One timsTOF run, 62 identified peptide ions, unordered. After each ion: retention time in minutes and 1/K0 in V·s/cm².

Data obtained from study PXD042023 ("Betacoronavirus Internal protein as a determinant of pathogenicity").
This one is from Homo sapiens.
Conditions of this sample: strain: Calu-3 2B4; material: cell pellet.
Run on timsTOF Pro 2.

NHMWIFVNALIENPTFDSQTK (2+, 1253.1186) RT 50.5 min; 1/K0 = 1.330
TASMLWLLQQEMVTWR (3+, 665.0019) RT 55.5 min; 1/K0 = 0.900
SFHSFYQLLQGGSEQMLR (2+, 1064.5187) RT 45.6 min; 1/K0 = 1.186
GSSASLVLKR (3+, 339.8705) RT 14.5 min; 1/K0 = 0.706
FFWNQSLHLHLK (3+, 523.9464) RT 39.1 min; 1/K0 = 0.803
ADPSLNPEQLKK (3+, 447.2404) RT 20.7 min; 1/K0 = 0.720
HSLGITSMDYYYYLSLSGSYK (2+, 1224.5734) RT 47.2 min; 1/K0 = 1.330
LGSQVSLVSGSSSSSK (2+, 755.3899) RT 23.0 min; 1/K0 = 0.998
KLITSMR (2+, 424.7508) RT 12.0 min; 1/K0 = 0.797
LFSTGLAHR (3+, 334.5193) RT 19.6 min; 1/K0 = 0.709
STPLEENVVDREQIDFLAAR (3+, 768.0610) RT 42.1 min; 1/K0 = 1.008
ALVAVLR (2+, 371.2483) RT 31.0 min; 1/K0 = 0.757
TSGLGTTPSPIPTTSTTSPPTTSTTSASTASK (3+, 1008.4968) RT 33.6 min; 1/K0 = 1.133
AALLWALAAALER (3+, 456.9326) RT 55.5 min; 1/K0 = 0.812
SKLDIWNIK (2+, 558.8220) RT 33.2 min; 1/K0 = 0.891
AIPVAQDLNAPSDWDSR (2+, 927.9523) RT 39.8 min; 1/K0 = 1.134
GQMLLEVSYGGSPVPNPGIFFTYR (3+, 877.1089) RT 53.6 min; 1/K0 = 0.980
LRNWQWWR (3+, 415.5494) RT 34.7 min; 1/K0 = 0.743
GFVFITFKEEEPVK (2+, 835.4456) RT 41.3 min; 1/K0 = 1.144
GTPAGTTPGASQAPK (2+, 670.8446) RT 13.3 min; 1/K0 = 0.925
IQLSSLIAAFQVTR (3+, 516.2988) RT 52.3 min; 1/K0 = 0.853
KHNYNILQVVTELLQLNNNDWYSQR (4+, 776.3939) RT 55.5 min; 1/K0 = 0.891
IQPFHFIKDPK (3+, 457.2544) RT 26.8 min; 1/K0 = 0.797
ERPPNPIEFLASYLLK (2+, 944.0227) RT 56.1 min; 1/K0 = 1.188
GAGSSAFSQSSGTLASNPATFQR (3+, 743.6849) RT 33.0 min; 1/K0 = 1.010
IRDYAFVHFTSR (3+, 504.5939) RT 28.0 min; 1/K0 = 0.866
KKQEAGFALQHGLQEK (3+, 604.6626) RT 15.3 min; 1/K0 = 0.891
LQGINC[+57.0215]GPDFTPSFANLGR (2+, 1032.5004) RT 44.4 min; 1/K0 = 1.178
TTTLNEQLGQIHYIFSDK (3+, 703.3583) RT 42.6 min; 1/K0 = 0.932
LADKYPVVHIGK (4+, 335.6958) RT 22.7 min; 1/K0 = 0.729
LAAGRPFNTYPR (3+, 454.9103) RT 21.8 min; 1/K0 = 0.807
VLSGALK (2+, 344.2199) RT 14.9 min; 1/K0 = 0.714
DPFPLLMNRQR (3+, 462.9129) RT 38.5 min; 1/K0 = 0.812
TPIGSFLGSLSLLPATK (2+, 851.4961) RT 53.3 min; 1/K0 = 1.147
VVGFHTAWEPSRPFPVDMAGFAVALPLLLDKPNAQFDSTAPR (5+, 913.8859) RT 53.9 min; 1/K0 = 1.141
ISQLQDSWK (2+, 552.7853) RT 25.2 min; 1/K0 = 0.902
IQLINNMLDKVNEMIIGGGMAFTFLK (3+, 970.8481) RT 58.5 min; 1/K0 = 1.075
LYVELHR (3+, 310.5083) RT 20.7 min; 1/K0 = 0.685
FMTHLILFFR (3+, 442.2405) RT 46.5 min; 1/K0 = 0.776
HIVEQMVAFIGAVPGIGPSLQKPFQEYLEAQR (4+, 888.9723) RT 55.2 min; 1/K0 = 1.113
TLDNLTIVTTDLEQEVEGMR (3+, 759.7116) RT 53.5 min; 1/K0 = 0.974
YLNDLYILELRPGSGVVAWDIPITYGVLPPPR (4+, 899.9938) RT 56.3 min; 1/K0 = 1.113
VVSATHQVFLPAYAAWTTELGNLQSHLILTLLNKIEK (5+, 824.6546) RT 57.8 min; 1/K0 = 1.085
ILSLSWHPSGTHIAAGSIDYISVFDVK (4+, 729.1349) RT 48.5 min; 1/K0 = 1.015
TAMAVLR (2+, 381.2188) RT 19.6 min; 1/K0 = 0.741
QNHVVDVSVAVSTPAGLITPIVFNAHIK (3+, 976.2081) RT 48.6 min; 1/K0 = 1.241
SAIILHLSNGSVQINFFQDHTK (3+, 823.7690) RT 43.7 min; 1/K0 = 1.084
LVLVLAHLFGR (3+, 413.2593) RT 48.2 min; 1/K0 = 0.784
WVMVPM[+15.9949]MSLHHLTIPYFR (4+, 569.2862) RT 47.3 min; 1/K0 = 0.910
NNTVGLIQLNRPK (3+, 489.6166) RT 27.2 min; 1/K0 = 0.830
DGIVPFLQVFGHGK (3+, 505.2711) RT 49.0 min; 1/K0 = 0.791
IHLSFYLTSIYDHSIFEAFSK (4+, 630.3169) RT 52.1 min; 1/K0 = 0.891
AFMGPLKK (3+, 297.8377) RT 16.9 min; 1/K0 = 0.676
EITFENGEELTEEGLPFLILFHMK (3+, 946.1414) RT 56.9 min; 1/K0 = 1.178
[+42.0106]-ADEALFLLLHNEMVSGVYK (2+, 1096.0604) RT 56.9 min; 1/K0 = 1.296
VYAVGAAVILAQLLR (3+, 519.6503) RT 56.0 min; 1/K0 = 0.885
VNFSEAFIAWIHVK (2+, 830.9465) RT 50.3 min; 1/K0 = 1.168
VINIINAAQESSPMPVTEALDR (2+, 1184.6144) RT 47.2 min; 1/K0 = 1.297
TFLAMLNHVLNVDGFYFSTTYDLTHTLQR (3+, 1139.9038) RT 56.8 min; 1/K0 = 1.351
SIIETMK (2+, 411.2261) RT 21.4 min; 1/K0 = 0.787
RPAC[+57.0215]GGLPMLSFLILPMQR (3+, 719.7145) RT 53.6 min; 1/K0 = 0.880
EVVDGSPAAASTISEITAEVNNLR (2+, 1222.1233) RT 50.8 min; 1/K0 = 1.310